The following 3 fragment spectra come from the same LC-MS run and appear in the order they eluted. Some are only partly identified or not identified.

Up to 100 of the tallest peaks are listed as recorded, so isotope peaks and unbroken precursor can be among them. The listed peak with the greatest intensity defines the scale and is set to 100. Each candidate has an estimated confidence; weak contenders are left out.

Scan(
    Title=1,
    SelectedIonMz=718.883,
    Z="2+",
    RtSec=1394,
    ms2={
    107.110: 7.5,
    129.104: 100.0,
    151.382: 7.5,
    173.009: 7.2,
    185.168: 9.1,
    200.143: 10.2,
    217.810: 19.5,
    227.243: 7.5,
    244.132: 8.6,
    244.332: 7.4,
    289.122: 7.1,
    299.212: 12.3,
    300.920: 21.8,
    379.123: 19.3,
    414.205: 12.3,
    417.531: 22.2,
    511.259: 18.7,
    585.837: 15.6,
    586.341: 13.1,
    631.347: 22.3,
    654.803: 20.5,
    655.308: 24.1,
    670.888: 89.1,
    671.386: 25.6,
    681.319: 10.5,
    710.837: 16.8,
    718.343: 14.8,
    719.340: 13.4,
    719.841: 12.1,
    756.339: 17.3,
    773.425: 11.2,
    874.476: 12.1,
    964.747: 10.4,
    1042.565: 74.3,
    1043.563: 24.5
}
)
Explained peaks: no assignments
Rank 1: no confident match

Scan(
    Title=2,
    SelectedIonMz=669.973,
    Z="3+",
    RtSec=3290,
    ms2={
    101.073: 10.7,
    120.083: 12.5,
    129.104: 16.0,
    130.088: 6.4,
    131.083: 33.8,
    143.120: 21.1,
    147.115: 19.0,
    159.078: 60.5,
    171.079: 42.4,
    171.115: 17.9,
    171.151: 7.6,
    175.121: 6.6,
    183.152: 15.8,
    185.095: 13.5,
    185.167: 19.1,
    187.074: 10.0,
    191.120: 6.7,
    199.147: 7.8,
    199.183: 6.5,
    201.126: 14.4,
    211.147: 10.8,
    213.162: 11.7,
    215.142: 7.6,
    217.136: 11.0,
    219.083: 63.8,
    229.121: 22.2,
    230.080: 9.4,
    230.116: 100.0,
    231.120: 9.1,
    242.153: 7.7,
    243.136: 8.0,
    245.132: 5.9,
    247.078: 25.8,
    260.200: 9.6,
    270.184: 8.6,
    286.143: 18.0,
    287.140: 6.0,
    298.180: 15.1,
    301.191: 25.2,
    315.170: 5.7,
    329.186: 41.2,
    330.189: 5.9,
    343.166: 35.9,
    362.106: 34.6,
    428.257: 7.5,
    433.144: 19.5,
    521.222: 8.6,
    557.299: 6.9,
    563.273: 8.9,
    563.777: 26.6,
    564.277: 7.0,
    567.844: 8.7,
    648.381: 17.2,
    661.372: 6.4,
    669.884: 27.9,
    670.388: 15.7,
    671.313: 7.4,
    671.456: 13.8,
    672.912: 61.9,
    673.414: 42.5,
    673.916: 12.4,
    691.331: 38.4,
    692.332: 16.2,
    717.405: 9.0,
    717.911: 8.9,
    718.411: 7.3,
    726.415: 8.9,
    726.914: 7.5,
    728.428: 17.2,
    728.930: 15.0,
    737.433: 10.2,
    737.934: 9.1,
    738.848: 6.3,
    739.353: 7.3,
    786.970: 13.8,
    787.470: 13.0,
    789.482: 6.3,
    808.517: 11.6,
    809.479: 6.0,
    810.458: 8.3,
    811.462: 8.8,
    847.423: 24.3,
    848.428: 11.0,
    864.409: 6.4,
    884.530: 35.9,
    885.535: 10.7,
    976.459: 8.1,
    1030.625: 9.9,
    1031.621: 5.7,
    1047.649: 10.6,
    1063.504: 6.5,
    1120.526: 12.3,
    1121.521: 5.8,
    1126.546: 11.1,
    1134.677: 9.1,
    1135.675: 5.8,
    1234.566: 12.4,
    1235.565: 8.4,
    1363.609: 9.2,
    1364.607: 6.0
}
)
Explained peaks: no assignments
Rank 1: no confident match

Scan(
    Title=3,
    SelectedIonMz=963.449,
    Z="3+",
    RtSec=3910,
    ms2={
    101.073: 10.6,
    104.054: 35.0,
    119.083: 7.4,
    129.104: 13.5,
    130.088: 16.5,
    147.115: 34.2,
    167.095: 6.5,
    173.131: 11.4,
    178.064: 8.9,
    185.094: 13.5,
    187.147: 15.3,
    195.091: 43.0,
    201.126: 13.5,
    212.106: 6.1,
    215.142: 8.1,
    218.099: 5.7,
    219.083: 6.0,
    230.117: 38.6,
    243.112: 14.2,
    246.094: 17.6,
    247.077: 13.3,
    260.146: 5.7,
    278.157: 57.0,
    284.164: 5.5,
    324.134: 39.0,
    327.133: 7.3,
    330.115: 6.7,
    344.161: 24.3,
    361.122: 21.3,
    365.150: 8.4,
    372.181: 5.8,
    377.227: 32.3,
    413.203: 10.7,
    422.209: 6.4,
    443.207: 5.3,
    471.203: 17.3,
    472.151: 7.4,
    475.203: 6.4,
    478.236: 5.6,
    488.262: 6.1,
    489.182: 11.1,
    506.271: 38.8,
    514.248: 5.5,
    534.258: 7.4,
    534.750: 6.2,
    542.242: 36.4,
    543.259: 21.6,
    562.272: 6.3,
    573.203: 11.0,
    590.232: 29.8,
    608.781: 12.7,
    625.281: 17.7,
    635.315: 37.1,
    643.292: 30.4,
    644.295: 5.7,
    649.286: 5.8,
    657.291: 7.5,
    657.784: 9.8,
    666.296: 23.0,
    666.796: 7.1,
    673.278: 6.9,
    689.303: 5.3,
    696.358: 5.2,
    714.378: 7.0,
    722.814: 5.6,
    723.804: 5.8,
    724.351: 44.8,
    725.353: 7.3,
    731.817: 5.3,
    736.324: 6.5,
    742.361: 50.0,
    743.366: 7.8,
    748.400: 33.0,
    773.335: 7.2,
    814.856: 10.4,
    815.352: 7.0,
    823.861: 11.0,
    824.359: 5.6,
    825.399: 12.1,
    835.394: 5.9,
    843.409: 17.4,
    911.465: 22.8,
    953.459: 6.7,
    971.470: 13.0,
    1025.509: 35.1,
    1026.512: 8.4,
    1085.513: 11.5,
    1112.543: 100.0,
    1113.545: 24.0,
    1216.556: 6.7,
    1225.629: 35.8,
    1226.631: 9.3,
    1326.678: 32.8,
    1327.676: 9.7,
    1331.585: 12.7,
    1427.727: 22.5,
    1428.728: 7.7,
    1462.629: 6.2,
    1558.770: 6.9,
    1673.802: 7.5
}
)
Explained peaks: no assignments
Rank 1: no reliable match

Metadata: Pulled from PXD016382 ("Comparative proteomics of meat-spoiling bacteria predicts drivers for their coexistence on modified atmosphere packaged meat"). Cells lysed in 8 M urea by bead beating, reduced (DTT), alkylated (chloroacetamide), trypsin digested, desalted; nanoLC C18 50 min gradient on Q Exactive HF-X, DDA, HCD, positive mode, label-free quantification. Recorded for this sample: material: bacterial cells; medium: meat simulation medium; time: exponential growth phase. The sample was digested using trypsin. Setup: Q Exactive HF-X, HCD.